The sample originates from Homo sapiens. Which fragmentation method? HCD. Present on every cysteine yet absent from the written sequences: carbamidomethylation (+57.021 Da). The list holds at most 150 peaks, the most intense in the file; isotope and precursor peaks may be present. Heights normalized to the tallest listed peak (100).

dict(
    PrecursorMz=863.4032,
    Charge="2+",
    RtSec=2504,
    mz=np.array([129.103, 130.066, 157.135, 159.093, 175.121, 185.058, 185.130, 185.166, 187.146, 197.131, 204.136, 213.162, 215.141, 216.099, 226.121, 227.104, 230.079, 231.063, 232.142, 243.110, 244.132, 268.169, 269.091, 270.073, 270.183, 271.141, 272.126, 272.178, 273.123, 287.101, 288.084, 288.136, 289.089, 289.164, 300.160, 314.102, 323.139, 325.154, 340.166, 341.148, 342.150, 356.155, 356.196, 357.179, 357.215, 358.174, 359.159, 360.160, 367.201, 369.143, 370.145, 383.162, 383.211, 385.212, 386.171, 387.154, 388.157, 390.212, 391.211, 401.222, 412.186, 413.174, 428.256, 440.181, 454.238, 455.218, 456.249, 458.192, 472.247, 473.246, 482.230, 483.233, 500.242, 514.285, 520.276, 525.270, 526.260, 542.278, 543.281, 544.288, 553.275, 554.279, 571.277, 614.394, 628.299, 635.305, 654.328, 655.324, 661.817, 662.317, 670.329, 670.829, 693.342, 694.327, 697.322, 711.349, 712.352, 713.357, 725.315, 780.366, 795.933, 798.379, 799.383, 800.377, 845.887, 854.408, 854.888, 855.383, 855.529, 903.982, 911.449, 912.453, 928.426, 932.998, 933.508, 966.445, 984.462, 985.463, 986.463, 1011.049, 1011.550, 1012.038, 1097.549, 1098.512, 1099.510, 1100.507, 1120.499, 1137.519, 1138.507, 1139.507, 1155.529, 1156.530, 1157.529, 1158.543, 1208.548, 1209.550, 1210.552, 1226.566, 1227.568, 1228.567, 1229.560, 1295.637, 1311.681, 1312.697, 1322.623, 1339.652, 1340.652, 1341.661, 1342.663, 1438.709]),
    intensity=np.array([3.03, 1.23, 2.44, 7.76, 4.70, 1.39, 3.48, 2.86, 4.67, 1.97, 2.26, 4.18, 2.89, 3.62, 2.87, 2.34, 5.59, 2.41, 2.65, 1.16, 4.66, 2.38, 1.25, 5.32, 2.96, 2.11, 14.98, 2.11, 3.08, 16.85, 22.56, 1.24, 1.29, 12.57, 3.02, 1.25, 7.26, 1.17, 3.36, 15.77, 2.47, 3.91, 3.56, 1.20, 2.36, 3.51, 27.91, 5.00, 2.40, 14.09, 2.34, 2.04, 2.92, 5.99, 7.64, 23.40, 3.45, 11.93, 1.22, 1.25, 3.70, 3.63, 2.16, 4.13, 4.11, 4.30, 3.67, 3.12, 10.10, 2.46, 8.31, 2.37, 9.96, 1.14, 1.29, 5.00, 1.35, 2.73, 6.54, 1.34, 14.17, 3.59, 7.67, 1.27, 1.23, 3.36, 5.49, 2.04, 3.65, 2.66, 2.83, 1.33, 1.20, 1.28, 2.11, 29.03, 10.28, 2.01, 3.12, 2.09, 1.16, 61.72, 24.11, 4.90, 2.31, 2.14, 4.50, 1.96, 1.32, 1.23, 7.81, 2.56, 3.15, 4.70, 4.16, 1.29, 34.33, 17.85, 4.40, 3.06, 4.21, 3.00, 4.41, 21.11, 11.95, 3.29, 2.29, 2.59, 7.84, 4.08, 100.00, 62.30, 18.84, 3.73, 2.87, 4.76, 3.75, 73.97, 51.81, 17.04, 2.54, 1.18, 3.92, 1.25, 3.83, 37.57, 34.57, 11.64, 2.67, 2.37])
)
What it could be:
1. DN[+0.9840]GVLAGNWSGTYTGGR | 0.99
Elemental formula: C73H108N22O27
Calculated monoisotopic mass: 1724.7754 Da
Share of listed intensity explained: 80%
Protein match: Protein-glutamine gamma-glutamyltransferase E (TGM3, Q08188)
Residues: 229-245
Stretches of unproven order: D1-N2
Assignments: 157.135 [internal LA-CO], 159.093 [immonium W], 175.121 [y1], 185.130 [internal LA], 185.166 [internal VL-CO], 213.162 [internal VL], 216.099 [internal TGG], 231.063 [b2], 232.142 [y2], 243.110 [internal AGN], 270.073 [b3-H2O], 270.183 [internal GVL], 272.126 [internal N[+0.9840]GV], 288.084 [b3], 289.089 [b3+i], 289.164 [y3], 356.196 [internal LAGN], 359.159 [a4], 360.160 [a4+i], 369.143 [b4-H2O], 370.145 [b4-H2O+i], 385.212 [internal N[+0.9840]GVL], 387.154 [b4], 388.157 [b4+i], 390.212 [y4], 472.247 [a5], 473.246 [a5+i], 482.230 [b5-H2O], 483.233 [b5-H2O+i], 500.242 [b5], 543.281 [a6], 544.288 [a6+i], 553.275 [y5], 554.279 [y5+i], 571.277 [b6], 628.299 [b7], 654.328 [y6], 661.817 [y13-NH3²⁺], 662.317 [y13-NH3²⁺+i], 670.329 [y13²⁺], 670.829 [y13²⁺+i], 693.342 [y7-H2O], 694.327 [y7-NH3], 711.349 [y7], 712.352 [y7+i], 713.357 [y7+2i], 725.315 [b8-NH3], 780.366 [y8-H2O], 798.379 [y8], 799.383 [y8+i], 854.888 [prec-NH3²⁺], 855.383 [prec-NH3²⁺+i], 928.426 [b9], 966.445 [y9-H2O], 984.462 [y9], 985.463 [y9+i], 986.463 [y9+2i], 1098.512 [y10], 1099.510 [y10+i], 1100.507 [y10+2i], 1137.519 [y11-H2O], 1138.507 [y11-NH3], 1139.507 [y11-NH3+i], 1155.529 [y11], 1156.530 [y11+i], 1157.529 [y11+2i], 1208.548 [y12-H2O], 1209.550 [y12-NH3], 1210.552 [y12-NH3+i], 1226.566 [y12], 1227.568 [y12+i], 1228.567 [y12+2i], 1229.560 [y12+3i], 1322.623 [y13-NH3], 1339.652 [y13], 1340.652 [y13+i], 1341.661 [y13+2i], 1342.663 [y13+3i], 1438.709 [y14]